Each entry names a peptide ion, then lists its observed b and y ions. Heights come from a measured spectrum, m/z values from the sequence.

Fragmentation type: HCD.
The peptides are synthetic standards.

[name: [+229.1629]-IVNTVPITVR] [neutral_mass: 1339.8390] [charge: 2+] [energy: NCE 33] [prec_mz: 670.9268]
# m/z | Intensity | Annotation
175.119 | 629 | y1
274.187 | 50 | y2
343.254 | 929 | b1
375.235 | 40 | y3
393.248 | 30 | y7^2+
442.323 | 410 | b2
556.366 | 220 | b3
585.372 | 390 | y5
657.413 | 470 | b4
684.440 | 160 | y6
756.482 | 999 | b5
785.488 | 140 | y7
899.531 | 450 | y8
966.619 | 120 | b7
998.599 | 879 | y9
1067.666 | 110 | b8
1166.735 | 90 | b9

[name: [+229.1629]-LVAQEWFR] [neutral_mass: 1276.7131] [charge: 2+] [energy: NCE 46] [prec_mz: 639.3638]
# m/z | Intensity | Annotation
175.119 | 999 | y1
322.187 | 170 | y2
343.254 | 879 | b1
383.188 | 30 | y5^2+
442.323 | 779 | b2
508.267 | 390 | y3
513.360 | 759 | b3
637.309 | 80 | y4
641.418 | 699 | b4
765.368 | 50 | y5
770.461 | 460 | b5
836.405 | 160 | y6
935.473 | 180 | y7
956.540 | 30 | b6

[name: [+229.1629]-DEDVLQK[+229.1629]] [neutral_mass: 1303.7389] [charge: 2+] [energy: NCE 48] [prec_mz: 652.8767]
# m/z | Intensity | Annotation
345.197 | 270 | b1
376.276 | 180 | y1
474.240 | 120 | b2
504.334 | 120 | y2
589.267 | 999 | b3
617.418 | 80 | y3
688.335 | 200 | b4
716.487 | 30 | y4
801.419 | 70 | b5
929.478 | 20 | b6
960.556 | 10 | y6

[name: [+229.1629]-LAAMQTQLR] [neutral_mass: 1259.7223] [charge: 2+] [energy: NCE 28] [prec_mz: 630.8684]
# m/z | Intensity | Annotation
175.119 | 859 | y1
288.203 | 80 | y2
343.254 | 999 | b1
414.291 | 509 | b2
416.262 | 40 | y3
485.328 | 420 | b3
517.309 | 80 | y4
616.369 | 360 | b4
645.368 | 100 | y5
744.428 | 290 | b5
776.408 | 120 | y6
845.475 | 120 | b6
847.445 | 240 | y7
918.483 | 529 | y8
973.534 | 180 | b7
1086.618 | 120 | b8

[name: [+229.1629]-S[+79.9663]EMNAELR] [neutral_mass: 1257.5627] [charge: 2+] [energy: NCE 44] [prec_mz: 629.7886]
# m/z | Intensity | Annotation
175.119 | 999 | y1
288.203 | 659 | y2
397.169 | 90 | b1
417.246 | 40 | y3
488.283 | 50 | y4
526.211 | 40 | b2
602.326 | 60 | y5
733.366 | 150 | y6
771.295 | 70 | b4
862.409 | 60 | y7

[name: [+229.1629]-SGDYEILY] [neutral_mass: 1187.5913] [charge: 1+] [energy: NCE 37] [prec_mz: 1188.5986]
# m/z | Intensity | Annotation
317.202 | 110 | b1
374.224 | 60 | b2
489.251 | 999 | b3
652.314 | 240 | b4
781.357 | 639 | b5
894.441 | 90 | b6

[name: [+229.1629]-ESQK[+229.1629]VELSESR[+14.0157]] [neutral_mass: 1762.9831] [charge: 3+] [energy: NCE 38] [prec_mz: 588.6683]
# m/z | Intensity | Annotation
189.135 | 300 | y1
276.167 | 999 | y2
359.213 | 170 | b1
405.209 | 20 | y3
446.245 | 40 | b2
466.284 | 170 | b4^2+
492.241 | 50 | y4
515.818 | 160 | b5^2+
574.303 | 50 | b3
580.340 | 400 | b6^2+
595.851 | 50 | y8^2+
605.325 | 110 | y5
636.882 | 150 | b7^2+
659.880 | 40 | y9^2+
680.398 | 150 | b8^2+
703.396 | 160 | y10^2+
734.368 | 70 | y6
744.919 | 410 | b9^2+
788.435 | 100 | b10^2+
833.436 | 50 | y7

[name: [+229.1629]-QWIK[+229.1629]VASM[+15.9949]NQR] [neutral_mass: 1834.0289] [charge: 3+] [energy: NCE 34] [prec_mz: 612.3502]
# m/z | Intensity | Annotation
175.119 | 500 | y1
358.229 | 500 | b1
507.829 | 749 | b4^2+
557.363 | 749 | b5^2+
592.881 | 999 | b6^2+
636.397 | 500 | b7^2+
739.411 | 250 | y10^2+